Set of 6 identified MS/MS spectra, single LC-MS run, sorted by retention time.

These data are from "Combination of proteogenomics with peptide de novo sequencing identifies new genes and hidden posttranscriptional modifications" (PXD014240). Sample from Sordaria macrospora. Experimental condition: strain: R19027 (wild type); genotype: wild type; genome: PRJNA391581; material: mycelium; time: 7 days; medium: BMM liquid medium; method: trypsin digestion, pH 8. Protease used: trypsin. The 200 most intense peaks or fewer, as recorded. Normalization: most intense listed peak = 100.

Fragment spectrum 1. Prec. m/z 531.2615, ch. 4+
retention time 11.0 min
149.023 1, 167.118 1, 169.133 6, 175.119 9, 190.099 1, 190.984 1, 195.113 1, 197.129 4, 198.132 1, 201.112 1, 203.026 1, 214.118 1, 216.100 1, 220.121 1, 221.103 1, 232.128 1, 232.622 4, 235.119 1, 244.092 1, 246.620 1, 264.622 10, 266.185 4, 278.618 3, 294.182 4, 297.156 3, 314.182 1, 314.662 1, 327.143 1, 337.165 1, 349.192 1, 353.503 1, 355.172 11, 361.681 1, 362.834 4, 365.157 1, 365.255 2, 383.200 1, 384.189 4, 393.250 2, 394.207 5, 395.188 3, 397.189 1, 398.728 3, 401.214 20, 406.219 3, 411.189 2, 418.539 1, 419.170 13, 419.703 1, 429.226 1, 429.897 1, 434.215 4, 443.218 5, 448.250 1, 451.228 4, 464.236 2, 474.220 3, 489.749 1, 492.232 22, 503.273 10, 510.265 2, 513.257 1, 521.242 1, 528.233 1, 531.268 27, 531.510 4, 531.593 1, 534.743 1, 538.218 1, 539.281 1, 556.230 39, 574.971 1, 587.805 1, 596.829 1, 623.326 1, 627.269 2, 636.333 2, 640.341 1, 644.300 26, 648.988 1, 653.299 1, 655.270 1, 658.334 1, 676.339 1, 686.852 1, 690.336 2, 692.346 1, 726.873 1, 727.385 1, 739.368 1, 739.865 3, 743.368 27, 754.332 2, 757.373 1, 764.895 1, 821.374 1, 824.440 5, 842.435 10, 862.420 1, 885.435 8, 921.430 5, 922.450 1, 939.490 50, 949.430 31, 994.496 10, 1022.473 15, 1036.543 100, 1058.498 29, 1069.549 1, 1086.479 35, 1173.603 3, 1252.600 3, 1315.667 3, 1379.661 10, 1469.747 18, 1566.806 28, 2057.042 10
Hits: {"RM[Oxidation]DHPPAQHPPVVNEPER": "99%"}
Theoretical neutral mass: 2121.0174 Da
Cleavages seen: 13 of 17
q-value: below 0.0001
Neutral mass: 2121.017 Da
Order taken from the database: R1-D3, N14-E15, P16-E17
Interpreted peaks:
| m/z | ion |
|---|---|
| 1036.543 | y9 |
| 939.490 | y8 |
| 556.230 | b4 |
| 949.430 | b8 |
| 1566.806 | y14 |
| 531.268 | internal PPAQH |
| 743.368 | y6 |
| 644.300 | y5 |
| 492.232 | b4-64 |
| 401.214 | y3 |
| 1469.747 | y13 |
| 419.170 | b3 |
| 355.172 | b3-64 |
| 842.435 | y7 |
| 1379.661 | b12 |
| 175.119 | y1 |
| 885.435 | b8-64 |
| 169.133 | internal PV-28 |
| 921.430 | a8 |
| 394.207 | internal PPAQ |
| 434.215 | internal PAQH |
| 362.834 | b9^3 |
| 384.189 | y3-17 |
| 197.129 | internal PV |
| 294.182 | internal PPV |
| 297.156 | internal PAQ |
| 278.618 | b4^2 |
| 1315.667 | b12-64 |
| 1173.603 | y10 |
| 395.188 | b10^3 |
| 739.865 | b13^2 |
| 411.189 | b7^2 |
| 393.250 | internal PPVV |
| 627.269 | y5-17 |
| 690.336 | b12^2 |
| 636.333 | internal PPVVNE |
| 510.265 | y9-17^2 |
| 528.233 | a4 |
| 195.113 | internal PP |
| 235.119 | internal HP |
| 538.218 | b4-18 |
| 757.373 | b7-64 |
| 821.374 | b7 |
| 686.852 | y12^2 |
| 337.165 | internal AQH |
| 534.743 | b9-18^2 |
| 201.112 | y3^2 |
| 539.281 | internal PVVNE |
| 167.118 | internal PP-28 |
| 383.200 | y3-18 |
| 327.143 | b5^2 |
| 214.118 | internal VN |
| 216.100 | internal NE-28 |
| 244.092 | internal NE |
| 198.132 | internal PV 13C |

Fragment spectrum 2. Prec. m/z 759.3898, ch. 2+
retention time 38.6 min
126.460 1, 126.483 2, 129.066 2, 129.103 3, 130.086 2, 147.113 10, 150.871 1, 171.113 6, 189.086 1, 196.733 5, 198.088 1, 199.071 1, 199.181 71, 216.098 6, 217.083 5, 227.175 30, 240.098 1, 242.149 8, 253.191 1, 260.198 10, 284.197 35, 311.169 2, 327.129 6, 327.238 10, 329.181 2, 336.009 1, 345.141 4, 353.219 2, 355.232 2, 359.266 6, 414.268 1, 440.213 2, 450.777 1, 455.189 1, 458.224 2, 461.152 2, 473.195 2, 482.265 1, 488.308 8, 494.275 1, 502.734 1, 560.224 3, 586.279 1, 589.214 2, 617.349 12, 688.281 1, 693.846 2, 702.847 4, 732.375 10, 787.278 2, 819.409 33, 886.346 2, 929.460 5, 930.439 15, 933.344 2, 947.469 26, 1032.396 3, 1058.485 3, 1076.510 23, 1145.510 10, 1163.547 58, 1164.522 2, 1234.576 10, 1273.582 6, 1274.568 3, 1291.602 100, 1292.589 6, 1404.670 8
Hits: {"ILGASEQSDEEVLK": "99%"}
Theoretical neutral mass: 1516.7621 Da
Cleavages seen: 13 of 13
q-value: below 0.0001
Neutral mass: 1516.765 Da
Order taken from the database: none
Interpreted peaks:
| m/z | ion |
|---|---|
| 1291.602 | y12 |
| 199.181 | a2 |
| 1163.547 | y10 |
| 284.197 | b3 |
| 819.409 | y7 |
| 227.175 | b2 |
| 947.469 | y8 |
| 1076.510 | y9 |
| 930.439 | y8-17 |
| 617.349 | y5 |
| 1234.576 | y11 |
| 147.113 | y1 |
| 260.198 | y2 |
| 327.238 | a4 |
| 732.375 | y6 |
| 488.308 | y4 |
| 242.149 | internal LGA |
| 359.266 | y3 |
| 171.113 | internal LG |
| 1273.582 | y12-18 |
| 216.098 | internal QS |
| 327.129 | internal SEQ-18 |
| 217.083 | internal SE |
| 929.460 | y8-18 |
| 345.141 | internal SEQ |
| 702.847 | y13^2 |
| 1274.568 | y12-17 |
| 129.103 | y1-18 |
| 130.086 | y1-17 |
| 693.846 | y13-18^2 |
| 329.181 | internal LGAS |
| 355.232 | b4 |
| 461.152 | internal SDEE |
| 129.066 | internal GA |
| 199.071 | internal SE-18 |
| 198.088 | internal QS-18 |
| 189.086 | internal SE-28 |

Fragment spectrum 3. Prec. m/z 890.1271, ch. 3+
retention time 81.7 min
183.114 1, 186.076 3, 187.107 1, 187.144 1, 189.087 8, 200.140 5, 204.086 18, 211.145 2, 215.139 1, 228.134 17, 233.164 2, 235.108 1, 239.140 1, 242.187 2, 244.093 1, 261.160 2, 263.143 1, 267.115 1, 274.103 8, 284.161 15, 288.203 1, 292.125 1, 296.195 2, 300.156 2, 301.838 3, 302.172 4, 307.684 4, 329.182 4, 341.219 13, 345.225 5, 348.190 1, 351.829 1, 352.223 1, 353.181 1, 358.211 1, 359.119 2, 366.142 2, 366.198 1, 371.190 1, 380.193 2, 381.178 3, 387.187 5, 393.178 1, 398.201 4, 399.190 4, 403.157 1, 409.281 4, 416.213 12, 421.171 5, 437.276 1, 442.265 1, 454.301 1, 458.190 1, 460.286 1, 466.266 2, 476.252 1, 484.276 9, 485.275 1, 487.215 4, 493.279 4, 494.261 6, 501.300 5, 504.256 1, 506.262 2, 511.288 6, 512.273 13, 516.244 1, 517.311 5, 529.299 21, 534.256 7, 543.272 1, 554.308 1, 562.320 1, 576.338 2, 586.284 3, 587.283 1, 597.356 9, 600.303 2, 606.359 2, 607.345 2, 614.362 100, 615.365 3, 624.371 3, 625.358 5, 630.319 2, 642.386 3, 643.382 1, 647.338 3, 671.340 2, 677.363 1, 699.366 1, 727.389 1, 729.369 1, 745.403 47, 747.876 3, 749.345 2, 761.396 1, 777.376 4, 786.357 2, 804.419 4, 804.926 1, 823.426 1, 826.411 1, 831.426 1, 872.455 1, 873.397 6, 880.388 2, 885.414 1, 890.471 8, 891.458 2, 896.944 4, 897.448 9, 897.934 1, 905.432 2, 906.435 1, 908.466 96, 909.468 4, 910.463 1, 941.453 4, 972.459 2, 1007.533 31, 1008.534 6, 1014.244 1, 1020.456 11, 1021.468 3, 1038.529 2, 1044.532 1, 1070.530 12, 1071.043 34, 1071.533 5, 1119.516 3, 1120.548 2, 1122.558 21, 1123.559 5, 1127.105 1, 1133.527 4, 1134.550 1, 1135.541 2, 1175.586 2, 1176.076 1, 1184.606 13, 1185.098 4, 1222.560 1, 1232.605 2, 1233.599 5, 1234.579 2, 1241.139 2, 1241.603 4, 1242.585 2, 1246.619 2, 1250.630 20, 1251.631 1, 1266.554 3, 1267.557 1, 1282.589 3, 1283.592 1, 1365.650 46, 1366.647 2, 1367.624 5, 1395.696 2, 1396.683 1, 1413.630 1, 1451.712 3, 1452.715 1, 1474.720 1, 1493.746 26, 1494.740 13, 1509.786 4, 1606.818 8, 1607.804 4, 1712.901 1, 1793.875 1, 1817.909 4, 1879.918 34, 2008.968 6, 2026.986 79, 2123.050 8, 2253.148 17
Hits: {"STLNLLFSGEIKDQDVYMPTAGLR": "99%"}
Theoretical neutral mass: 2667.3578 Da
Cleavages seen: 19 of 23
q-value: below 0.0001
Neutral mass: 2667.359 Da
Order taken from the database: S1-T2, G9-E10, T20-A21, L23-R24
Interpreted peaks:
| m/z | ion |
|---|---|
| 614.362 | y6 |
| 908.466 | y8 |
| 2026.986 | y18 |
| 745.403 | y7 |
| 1365.650 | y12 |
| 1879.918 | y17 |
| 1007.533 | y9 |
| 1493.746 | y13 |
| 1122.558 | y10 |
| 529.299 | b5 |
| 1250.630 | y11 |
| 228.134 | internal LN |
| 284.161 | b3-18 |
| 1494.740 | y13 13C |
| 341.219 | internal LNL |
| 512.273 | b5-17 |
| 1070.530 | y19^2 |
| 416.213 | b4 |
| 1606.818 | y14 |
| 274.103 | internal SGE |
| 189.087 | b2 |
| 2123.050 | y19-17 |
| 1008.534 | y9 13C |
| 2008.968 | y18-18 |
| 511.288 | b5-18 |
| 517.311 | y5 |
| 421.171 | internal FSGE |
| 1233.599 | y11-17 |
| 200.140 | internal LN-28 |
| 345.225 | y3 |
| 387.187 | internal SGEI |
| 1123.559 | y10 13C |
| 501.300 | a5 |
| 625.358 | b6-17 |
| 487.215 | internal KDQD |
| 307.684 | y6^2 |
| 398.201 | b4-18 |
| 399.190 | b4-17 |
| 909.468 | y8 13C |
| 302.172 | b3 |
| 329.182 | internal TLN |
| 896.944 | y16^2 |
| 624.371 | b6-18 |
| 642.386 | b6 |
| 615.365 | y6 13C |
| 359.119 | internal DQD |
| 233.164 | internal LF-28 |
| 1175.586 | y21-17^2 |
| 242.187 | internal IK |
| 1232.605 | y11-18 |
| 1366.647 | y12 13C |
| 261.160 | internal LF |
| 300.156 | internal GEI |
| 215.139 | internal TL |
| 458.190 | internal DQDV |
| 1044.532 | b10-18 |
| 454.301 | internal LNLL |
| 235.108 | internal FS |
| 348.190 | internal LFS |
| 187.144 | internal TL-28 |
| 831.426 | b15^2 |
| 442.265 | internal TLNL |
| 872.455 | b16-17^2 |
| 1251.631 | y11 13C |
| 244.093 | internal DQ |
| 727.389 | y7-18 |
| 288.203 | y2 |
| 485.275 | internal IKDQ |

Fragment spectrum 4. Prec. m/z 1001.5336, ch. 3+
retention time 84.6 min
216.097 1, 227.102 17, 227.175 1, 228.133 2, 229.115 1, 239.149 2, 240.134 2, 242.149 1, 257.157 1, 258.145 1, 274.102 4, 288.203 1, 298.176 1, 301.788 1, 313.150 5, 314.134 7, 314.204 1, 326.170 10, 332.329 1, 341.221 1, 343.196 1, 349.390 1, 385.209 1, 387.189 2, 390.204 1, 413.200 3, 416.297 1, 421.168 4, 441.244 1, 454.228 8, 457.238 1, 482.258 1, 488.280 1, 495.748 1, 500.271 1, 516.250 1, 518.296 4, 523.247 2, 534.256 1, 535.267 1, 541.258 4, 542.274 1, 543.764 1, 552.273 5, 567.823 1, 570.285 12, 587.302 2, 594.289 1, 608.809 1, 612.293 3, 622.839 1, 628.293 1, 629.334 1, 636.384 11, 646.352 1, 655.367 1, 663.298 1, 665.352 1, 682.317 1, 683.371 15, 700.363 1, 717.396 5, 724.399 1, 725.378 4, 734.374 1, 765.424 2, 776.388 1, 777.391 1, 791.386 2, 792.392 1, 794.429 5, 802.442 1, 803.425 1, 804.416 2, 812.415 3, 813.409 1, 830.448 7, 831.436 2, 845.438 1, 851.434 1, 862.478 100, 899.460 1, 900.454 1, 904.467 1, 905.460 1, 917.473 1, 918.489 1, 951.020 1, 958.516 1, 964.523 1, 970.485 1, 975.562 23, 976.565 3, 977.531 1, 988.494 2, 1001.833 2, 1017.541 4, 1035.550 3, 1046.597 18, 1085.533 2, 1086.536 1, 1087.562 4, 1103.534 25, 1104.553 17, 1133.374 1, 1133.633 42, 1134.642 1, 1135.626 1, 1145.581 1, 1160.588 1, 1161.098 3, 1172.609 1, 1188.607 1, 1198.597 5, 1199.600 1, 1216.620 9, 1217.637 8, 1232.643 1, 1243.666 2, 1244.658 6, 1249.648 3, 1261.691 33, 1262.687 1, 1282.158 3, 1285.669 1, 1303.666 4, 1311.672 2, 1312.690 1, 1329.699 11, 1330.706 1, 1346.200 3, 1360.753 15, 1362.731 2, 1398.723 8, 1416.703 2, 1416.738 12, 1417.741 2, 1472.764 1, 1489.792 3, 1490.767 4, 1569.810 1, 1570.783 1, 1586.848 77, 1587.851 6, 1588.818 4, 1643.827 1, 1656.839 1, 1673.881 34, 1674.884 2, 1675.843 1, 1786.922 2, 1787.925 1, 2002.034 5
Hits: {"[Acetyl]-AAQKELFSADLLSPEVQSALPEGYKLR": "99%"}
Theoretical neutral mass: 3001.5761 Da
Cleavages seen: 22 of 26
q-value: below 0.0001
Neutral mass: 3001.579 Da
Order taken from the database: A1-Q3, G23-Y24, L26-R27
Interpreted peaks:
| m/z | ion |
|---|---|
| 862.478 | y7 |
| 1586.848 | y14 |
| 1133.633 | y10 |
| 1673.881 | y15 |
| 1261.691 | y11 |
| 1103.534 | b10 |
| 975.562 | y8 |
| 1046.597 | y9 |
| 227.102 | internal PE |
| 683.371 | b6 |
| 1360.753 | y12 |
| 1416.738 | b13 |
| 570.285 | b5 |
| 636.384 | y5 |
| 1329.699 | b12 |
| 326.170 | internal PEV |
| 1216.620 | b11 |
| 1398.723 | b13-18 |
| 454.228 | internal PEVQ |
| 830.448 | b7 |
| 314.134 | internal SPE |
| 1244.658 | y11-17 |
| 1587.851 | y14 13C |
| 552.273 | b10^2 |
| 1198.597 | b11-18 |
| 313.150 | b3 |
| 421.168 | internal FSAD |
| 541.258 | internal PEVQS |
| 518.296 | internal KELF |
| 274.102 | internal SAD |
| 1489.792 | y13 |
| 612.293 | internal PEVQSA |
| 976.565 | y8 13C |
| 413.200 | internal SPEV |
| 1417.741 | b13 13C |
| 1243.666 | y11-18 |
| 988.494 | b9 |
| 240.134 | internal KE-18 |
| 1085.533 | b10-18 |
| 228.133 | internal VQ |
| 387.189 | internal SADL |
| 1674.884 | y15 13C |
| 765.424 | y6 |
| 1086.536 | b10-18 13C |
| 899.460 | b8-18 |
| 917.473 | b8 |
| 845.438 | y7-17 |
| 416.297 | y3 |
| 1569.810 | y14-17 |
| 298.176 | internal LSP |
| 970.485 | b9-18 |
| 1134.642 | y10 13C |
| 1199.600 | b11-18 13C |
| 488.280 | y8^2 |
| 441.244 | b4 |
| 1656.839 | y15-17 |
| 608.809 | b11^2 |
| 314.204 | internal LLS |
| 1472.764 | y13-17 |
| 543.764 | b10-17^2 |
| 288.203 | y2 |
| 390.204 | internal ELF |
| 700.363 | b13-17^2 |
| 216.097 | internal QS |
| 802.442 | a7 |
| 665.352 | b12^2 |
| 1330.706 | b12 13C |
| 227.175 | internal LL |
| 457.238 | internal AQKE |
| 622.839 | y11-17^2 |
| 258.145 | internal KE |
| 1262.687 | y11 13C |
Probably co-isolated: VPSNDQIDVALNSFLQSR (2+), giving y7 851.434, y8 964.523, y9 1035.550, y11 1249.648, y12 1362.731

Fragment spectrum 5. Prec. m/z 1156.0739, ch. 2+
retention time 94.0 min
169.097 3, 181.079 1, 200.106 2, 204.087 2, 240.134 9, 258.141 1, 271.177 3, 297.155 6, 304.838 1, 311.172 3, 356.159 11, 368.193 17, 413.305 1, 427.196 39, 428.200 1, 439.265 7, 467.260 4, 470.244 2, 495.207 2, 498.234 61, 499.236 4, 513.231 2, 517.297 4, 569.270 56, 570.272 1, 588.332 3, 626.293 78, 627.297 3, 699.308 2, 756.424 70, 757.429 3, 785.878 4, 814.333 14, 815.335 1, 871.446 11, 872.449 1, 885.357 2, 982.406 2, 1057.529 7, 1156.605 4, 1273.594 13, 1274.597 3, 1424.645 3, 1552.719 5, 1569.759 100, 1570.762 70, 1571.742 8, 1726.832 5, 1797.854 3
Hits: {"QFPAAAGVPAQSEWDPAAQLEK": "90%"}
Theoretical neutral mass: 2310.1281 Da
Cleavages seen: 7 of 21
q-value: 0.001
Neutral mass: 2310.133 Da
Order taken from the database: Q1-V8, P9-Q11, S12-E13, P16-A17, Q19-K22
Interpreted peaks:
| m/z | ion |
|---|---|
| 1569.759 | y14 |
| 626.293 | b7-17 |
| 756.424 | y7 |
| 1570.762 | y14 13C |
| 498.234 | b5-17 |
| 569.270 | b6-17 |
| 427.196 | b4-17 |
| 368.193 | internal PAAQ |
| 1273.594 | y11 |
| 356.159 | b3-17 |
| 871.446 | y8 |
| 240.134 | internal PAA |
| 1057.529 | y9 |
| 297.155 | internal PAQ |
| 1552.719 | y14-17 |
| 499.236 | b5-17 13C |
| 467.260 | internal PAAAGV |
| 517.297 | y4 |
| 311.172 | internal PAAA |
| 757.429 | y7 13C |
| 1274.597 | y11 13C |
| 588.332 | y5 |
| 627.297 | b7-17 13C |
| 169.097 | internal PA |
| 699.308 | internal PAQSEW |
| 513.231 | internal PAQSE |
| 258.141 | y2-18 |
| 428.200 | b4-17 13C |
| 872.449 | y8 13C |
| 570.272 | b6-17 13C |

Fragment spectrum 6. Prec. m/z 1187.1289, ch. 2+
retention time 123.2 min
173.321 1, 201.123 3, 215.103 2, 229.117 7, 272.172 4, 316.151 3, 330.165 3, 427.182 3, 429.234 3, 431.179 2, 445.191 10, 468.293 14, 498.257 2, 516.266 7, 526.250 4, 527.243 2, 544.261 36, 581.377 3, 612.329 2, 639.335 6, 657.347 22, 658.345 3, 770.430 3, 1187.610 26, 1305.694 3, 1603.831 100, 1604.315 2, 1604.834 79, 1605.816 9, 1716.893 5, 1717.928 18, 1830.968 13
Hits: {"DLTDVIIPAMFENVAYIPVPR": "90%"}
Theoretical neutral mass: 2372.2450 Da
Cleavages seen: 9 of 20
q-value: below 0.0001
Neutral mass: 2372.243 Da
Order taken from the database: D1-L2, P8-Y16, P18-V19, P20-R21
Interpreted peaks:
| m/z | ion |
|---|---|
| 1603.831 | y14 |
| 1604.834 | y14 13C |
| 544.261 | b5 |
| 657.347 | b6 |
| 468.293 | y4 |
| 445.191 | b4 |
| 516.266 | a5 |
| 229.117 | b2 |
| 639.335 | b6-18 |
| 1716.893 | y15 |
| 526.250 | b5-18 |
| 272.172 | y2 |
| 201.123 | a2 |
| 429.234 | internal LTDV |
| 581.377 | y5 |
| 770.430 | b7 |
| 316.151 | internal TDV |
| 427.182 | b4-18 |
| 330.165 | b3 |
| 658.345 | b6 13C |
| 215.103 | internal DV |